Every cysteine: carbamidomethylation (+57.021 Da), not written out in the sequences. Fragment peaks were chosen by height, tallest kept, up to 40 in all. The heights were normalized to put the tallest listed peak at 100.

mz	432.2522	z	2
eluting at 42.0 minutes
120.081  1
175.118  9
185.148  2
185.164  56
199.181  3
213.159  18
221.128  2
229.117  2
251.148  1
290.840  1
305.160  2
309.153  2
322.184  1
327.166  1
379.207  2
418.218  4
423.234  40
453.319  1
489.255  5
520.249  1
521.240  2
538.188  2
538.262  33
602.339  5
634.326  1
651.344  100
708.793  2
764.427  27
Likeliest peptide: VLLDTFR - likely, 80%; VLIDTFR - unlikely, 20%
Annotation (best match): 175.12 y1; 322.18 y2; 423.23 y3; 538.26 y4; 651.34 y5; 764.43 y6; 213.16 b2; 305.16 y2-NH3; 520.25 y4-H2O; 185.16 a2; 229.12 int. LD; 120.08 immonium F

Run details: Sample source (organism): Homo sapiens. Fragmentation type: HCD.